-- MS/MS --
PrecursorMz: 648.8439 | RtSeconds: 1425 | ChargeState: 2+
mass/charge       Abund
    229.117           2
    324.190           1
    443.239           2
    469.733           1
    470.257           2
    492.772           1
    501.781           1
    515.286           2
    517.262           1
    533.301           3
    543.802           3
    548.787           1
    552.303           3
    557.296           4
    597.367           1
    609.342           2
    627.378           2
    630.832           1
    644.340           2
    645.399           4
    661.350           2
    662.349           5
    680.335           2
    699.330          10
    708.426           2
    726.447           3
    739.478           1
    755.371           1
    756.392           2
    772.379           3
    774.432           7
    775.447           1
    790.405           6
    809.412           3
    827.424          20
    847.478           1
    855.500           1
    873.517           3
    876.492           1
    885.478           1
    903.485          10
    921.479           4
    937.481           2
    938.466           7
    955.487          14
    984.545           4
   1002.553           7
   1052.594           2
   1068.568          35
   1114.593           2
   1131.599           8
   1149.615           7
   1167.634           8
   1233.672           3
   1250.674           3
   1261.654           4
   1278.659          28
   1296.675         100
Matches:
  EVLQKKFEEF, probability 99%
Formula: C61H93N13O18
Share of listed intensity explained: 66%
Cleavages seen: 9 of 9
Protein: Spectrin alpha chain, non-erythrocytic 1 (SPTAN1, Q13813)
Protein's organism: Homo sapiens
Observed mass: 1295.673 Da
Peak assignments: 699.330 (y5+), 827.424 (y6+), 955.487 (y7+), 1068.568 (y8+), 1167.634 (y9+), 229.117 (b2+), 470.257 (b4+), 726.447 (b6+), 873.517 (b7+), 1002.553 (b8+), 501.781 (b8++), 1131.599 (b9+), 809.412 (y6-H2O+), 937.481 (y7-H2O+), 469.733 (y7-NH3++), 1149.615 (y9-H2O+), 324.190 (b3-H2O+), 855.500 (b7-H2O+), 984.545 (b8-H2O+), 492.772 (b8-H2O++), 557.296 (b9-H2O++), 1296.675 (prec+), 533.301 (int. KKFE)

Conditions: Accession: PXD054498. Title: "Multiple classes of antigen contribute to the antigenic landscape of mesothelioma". The biological material was derived from Homo sapiens. Recorded for this sample: material: pleural effusion cells; clinical group: epithelioid malignant pleural mesothelioma; extract: HLA class I peptides (W6/32 immunoprecipitation). Digestion enzyme: none used. Analysis was carried out on Bruker Daltonics timsTOF series.